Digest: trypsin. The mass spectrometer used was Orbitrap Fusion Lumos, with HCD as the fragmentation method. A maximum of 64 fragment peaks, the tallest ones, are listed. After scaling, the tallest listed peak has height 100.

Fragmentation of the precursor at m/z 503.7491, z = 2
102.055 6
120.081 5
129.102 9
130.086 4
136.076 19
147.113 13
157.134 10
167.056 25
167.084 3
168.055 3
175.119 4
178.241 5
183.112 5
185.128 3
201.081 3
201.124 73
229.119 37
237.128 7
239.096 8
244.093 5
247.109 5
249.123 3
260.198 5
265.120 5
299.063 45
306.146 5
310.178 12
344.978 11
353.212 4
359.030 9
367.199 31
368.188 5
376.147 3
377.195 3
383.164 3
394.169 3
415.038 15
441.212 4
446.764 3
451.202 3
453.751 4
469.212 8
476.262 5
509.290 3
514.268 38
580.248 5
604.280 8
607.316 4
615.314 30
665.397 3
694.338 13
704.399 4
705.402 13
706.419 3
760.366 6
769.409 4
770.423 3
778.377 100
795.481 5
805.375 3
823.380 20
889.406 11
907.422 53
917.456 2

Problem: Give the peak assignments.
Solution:
- 102.055: immonium E
- 120.081: immonium F
- 129.102: y1-18
- 130.086: y1-17
- 136.076: immonium Y
- 147.113: y1
- 201.124: a2
- 229.119: b2
- 247.109: internal-YT-18
- 249.123: y4-17^2+
- 265.120: internal-YT
- 306.146: internal-TFG
- 310.178: y2
- 367.199: y3
- 469.212: internal-YTFG
- 514.268: y4
- 615.314: y5
- 760.366: y6-18
- 778.377: y6
- 889.406: y7-18
- 907.422: y7

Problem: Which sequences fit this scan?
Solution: VEYTFGYK
P(correct): 0.99